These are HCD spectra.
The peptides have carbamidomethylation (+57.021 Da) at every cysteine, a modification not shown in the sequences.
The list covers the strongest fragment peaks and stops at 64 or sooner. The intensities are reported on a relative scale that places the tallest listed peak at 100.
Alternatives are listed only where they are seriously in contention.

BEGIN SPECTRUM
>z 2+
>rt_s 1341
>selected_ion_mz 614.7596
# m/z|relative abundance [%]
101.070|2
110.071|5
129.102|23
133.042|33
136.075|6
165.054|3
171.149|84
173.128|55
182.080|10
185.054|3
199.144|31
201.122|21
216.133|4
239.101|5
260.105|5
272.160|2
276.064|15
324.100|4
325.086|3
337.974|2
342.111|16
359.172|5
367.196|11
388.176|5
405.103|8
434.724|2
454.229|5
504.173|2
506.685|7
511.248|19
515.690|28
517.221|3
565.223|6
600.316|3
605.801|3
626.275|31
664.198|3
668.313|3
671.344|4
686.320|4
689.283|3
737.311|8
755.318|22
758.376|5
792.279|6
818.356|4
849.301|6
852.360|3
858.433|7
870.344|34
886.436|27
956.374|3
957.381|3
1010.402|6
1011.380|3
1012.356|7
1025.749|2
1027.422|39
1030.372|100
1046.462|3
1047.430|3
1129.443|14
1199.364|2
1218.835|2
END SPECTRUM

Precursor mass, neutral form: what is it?
1227.505 Da = 2 × (m/z − 1.00728).

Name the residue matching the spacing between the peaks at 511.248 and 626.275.
Peak-to-peak difference 115.027; matches asparagine (N) with deamidation, residue mass 115.027.

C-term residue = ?
Y, that is, tyrosine.

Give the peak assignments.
[(182.080, "y1"), (239.101, "y2"), (367.196, "y3"), (454.229, "y4"), (511.248, "y5"), (626.275, "y6"), (755.318, "y7"), (870.344, "y8"), (1030.372, "y9"), (515.690, "y9++"), (1129.443, "y10"), (565.223, "y10++"), (199.144, "b2"), (359.172, "b3"), (1047.430, "b10"), (737.311, "y7-H2O"), (1012.356, "y9-H2O"), (506.685, "y9-H2O++"), (171.149, "a2"), (216.133, "internal-SK"), (260.105, "internal-VC"), (276.064, "internal-CD"), (405.103, "internal-CDE"), (504.173, "internal-VCDE"), (133.042, "imm(C(cam))"), (136.075, "imm(Y)")]

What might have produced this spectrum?
VVCDEN(+0.98)GSKGY, 99%

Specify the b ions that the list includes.
b2, b3 and b10.